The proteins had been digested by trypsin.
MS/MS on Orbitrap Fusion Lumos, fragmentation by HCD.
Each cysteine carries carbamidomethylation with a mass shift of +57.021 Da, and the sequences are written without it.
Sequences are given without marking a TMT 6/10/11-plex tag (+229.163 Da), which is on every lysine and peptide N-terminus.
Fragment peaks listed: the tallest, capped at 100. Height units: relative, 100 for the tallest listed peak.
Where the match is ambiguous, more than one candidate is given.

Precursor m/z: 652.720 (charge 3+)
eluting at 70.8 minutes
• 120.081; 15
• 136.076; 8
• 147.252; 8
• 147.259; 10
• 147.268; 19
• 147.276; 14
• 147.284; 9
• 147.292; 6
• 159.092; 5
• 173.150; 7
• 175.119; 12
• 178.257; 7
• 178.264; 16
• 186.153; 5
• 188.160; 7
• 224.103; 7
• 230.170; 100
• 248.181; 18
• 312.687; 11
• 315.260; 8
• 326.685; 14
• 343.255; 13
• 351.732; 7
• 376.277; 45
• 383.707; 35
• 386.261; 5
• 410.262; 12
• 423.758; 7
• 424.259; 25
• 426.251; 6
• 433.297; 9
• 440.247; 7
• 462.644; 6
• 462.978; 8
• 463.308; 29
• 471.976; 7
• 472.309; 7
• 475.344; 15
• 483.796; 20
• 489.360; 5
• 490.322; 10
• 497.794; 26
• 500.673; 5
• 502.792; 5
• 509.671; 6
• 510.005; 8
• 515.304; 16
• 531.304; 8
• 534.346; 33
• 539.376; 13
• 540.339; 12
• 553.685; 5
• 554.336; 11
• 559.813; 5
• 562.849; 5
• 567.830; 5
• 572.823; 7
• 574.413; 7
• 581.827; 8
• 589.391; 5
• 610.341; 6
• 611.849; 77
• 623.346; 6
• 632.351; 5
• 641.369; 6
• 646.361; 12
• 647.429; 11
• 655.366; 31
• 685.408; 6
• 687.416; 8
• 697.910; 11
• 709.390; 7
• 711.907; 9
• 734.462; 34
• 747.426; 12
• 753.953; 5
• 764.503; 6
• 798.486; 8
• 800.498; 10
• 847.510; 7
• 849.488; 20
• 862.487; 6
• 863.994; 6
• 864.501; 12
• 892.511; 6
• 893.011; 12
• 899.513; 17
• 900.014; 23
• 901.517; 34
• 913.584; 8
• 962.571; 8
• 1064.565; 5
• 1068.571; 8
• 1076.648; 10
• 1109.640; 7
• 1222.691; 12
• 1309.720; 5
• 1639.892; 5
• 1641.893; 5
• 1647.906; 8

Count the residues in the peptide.
Number of residues: 11.

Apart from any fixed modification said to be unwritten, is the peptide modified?
No reportable modification.

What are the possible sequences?
MKEFLDSLASK
Chance of being right: 0.99

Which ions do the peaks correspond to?
376.28 [y1] | 463.31 [y2] | 534.35 [y3] | 647.43 [y4] | 734.46 [y5] | 849.49 [y6] | 962.57 [y7] | 1109.64 [y8] | 847.51 [b3] | 424.26 [b3^2] | 497.79 [b4^2] | 554.34 [b5^2] | 1222.69 [b6] | 611.85 [b6^2] | 1309.72 [b7] | 655.37 [b7^2] | 711.91 [b8^2] | 747.43 [b9^2] | 646.36 [b7-18^2] | 120.08 [immonium F] | 230.17 [intact tag]

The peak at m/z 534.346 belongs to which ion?
m/z 534.346 is identified as y3, representing the last 3 residues (ASK), charge 1+.

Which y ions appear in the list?
y1, y2, y3, y4, y5, y6, y7 and y8.

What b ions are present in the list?
b3, b4, b5, b6, b7, b8 and b9.

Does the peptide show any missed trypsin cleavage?
Yes, 1; the enzyme did not cut after K2.